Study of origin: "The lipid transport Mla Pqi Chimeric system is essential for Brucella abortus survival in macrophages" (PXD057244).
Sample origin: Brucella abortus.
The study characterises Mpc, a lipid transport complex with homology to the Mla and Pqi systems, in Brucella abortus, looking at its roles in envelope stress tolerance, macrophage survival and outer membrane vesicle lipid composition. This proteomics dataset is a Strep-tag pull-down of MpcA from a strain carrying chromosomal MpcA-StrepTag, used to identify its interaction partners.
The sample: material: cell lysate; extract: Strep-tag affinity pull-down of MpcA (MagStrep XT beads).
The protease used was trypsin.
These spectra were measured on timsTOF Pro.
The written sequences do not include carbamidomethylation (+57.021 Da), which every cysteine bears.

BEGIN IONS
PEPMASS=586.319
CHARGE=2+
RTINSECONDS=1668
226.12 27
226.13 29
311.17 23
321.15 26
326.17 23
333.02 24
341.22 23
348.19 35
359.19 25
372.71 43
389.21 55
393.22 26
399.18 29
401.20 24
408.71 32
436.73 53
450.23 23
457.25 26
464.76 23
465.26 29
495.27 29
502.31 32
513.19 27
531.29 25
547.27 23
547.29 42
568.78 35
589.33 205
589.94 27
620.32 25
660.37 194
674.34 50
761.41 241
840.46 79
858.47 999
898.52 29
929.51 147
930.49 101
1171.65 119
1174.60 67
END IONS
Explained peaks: y3 +VDR 389.21, y5 +SL 589.33, y6 +A 660.37, y7 +T 761.41, y8 +P 858.47, y9 +A 929.51, y9++ 465.26, y8-H2O 840.46, b4-H2O 393.22
Best match: EIAPTASLVDR
P(correct): 0.99
Molecular formula: C50H86N14O18
Theoretical neutral mass: 1170.6245 Da
Cleavages seen: 6 of 10
Source protein: 2-nitropropane dioxygenase family protein (BruAb2_0402, Q578V3)
Residues: 296-306
Residues the ladder does not order: E1-I2, S7-L8, V9-R11